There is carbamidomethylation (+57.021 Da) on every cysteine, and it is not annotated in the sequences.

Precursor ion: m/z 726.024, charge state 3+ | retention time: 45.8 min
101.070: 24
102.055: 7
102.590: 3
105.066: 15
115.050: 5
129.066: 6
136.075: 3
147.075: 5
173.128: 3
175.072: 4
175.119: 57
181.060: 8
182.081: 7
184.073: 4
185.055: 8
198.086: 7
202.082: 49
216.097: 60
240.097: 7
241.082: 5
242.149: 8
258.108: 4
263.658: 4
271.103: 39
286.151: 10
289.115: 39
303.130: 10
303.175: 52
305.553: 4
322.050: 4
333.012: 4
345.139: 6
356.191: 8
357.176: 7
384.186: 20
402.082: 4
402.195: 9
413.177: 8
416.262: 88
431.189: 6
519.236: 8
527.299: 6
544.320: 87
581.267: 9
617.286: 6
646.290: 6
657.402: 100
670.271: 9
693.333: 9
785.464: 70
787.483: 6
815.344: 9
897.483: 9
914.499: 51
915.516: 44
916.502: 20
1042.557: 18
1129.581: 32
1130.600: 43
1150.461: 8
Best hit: SNSLSQSQSQSQEQLQLQR (very high, 99%)
Share of listed intensity explained: 77%
Backbone bonds with an ion: 13 of 18
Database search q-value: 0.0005
Neutral mass: 2175.050 Da
Order taken from the database: S1-N2, S5-Q6, S7-Q10
Explained peaks:
101.070: imm. Q
102.055: imm. E
175.119: y1
184.073: b2-H2O
185.055: b2-NH3
198.086: internal SQ-H2O
202.082: b2
216.097: internal SQ
240.097: internal QE-H2O
242.149: internal QL
258.108: internal QE
271.103: b3-H2O
286.151: y2-NH3
289.115: b3
303.130: internal SQS
303.175: y2
345.139: internal SQE
384.186: b4-H2O
402.195: b4
416.262: y3
431.189: internal SQSQ
527.299: y4-NH3
544.320: y4
617.286: b6
657.402: y5
785.464: y6
815.344: b8-NH3
897.483: y7-NH3
914.499: y7
1042.557: y8
1129.581: y9

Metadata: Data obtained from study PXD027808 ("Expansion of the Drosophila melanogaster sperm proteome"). Sample species: Drosophila melanogaster. The proteins underwent trypsin digestion. Mass spectrometer used: Q Exactive.